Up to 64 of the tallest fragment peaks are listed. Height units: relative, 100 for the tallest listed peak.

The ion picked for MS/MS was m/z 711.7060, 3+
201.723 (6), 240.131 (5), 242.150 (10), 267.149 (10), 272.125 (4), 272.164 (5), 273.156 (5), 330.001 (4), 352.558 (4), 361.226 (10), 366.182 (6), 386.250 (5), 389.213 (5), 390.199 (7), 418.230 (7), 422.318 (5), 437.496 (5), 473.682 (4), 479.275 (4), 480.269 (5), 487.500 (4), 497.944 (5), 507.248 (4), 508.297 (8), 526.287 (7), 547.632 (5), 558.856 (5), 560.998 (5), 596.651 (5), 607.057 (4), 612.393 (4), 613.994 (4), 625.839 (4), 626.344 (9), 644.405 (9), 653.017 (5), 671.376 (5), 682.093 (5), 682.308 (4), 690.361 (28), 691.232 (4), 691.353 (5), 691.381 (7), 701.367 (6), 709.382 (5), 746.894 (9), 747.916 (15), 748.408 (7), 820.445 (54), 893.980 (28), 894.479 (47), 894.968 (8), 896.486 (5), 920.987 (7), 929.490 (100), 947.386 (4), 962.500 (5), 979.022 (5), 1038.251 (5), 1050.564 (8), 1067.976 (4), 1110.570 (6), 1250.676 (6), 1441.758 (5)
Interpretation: AVAFFLESIAM(cam)HDIIAAEK
Confidence: 20%
Close rivals: (cam)-AVAFFLESIAMHDIIAAEK [5%]; anything else [75%]
Too few site-determining ions to place the modification firmly.
Observed mass: 2132.096 Da
Annotation, assuming the first: {"b3": 242.150, "internal AAE": 272.125, "internal SIA": 272.164, "a4": 361.226, "internal AFF": 366.182, "b4": 389.213, "y4": 418.230, "y11-H2O(2+)": 625.839, "y6": 644.405, "b16(2+)": 893.980, "b16(2+) M+1": 894.479, "y8": 896.486, "b17(2+)": 929.490, "y11-H2O": 1250.676}

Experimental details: Material from Homo sapiens was analysed. Conditions of this sample: strain: FreeStyle 293-F; material: cells; treatment: glucagon (1-29); dose: 1 µM; time: 10 min. Proteolysis was carried out with trypsin.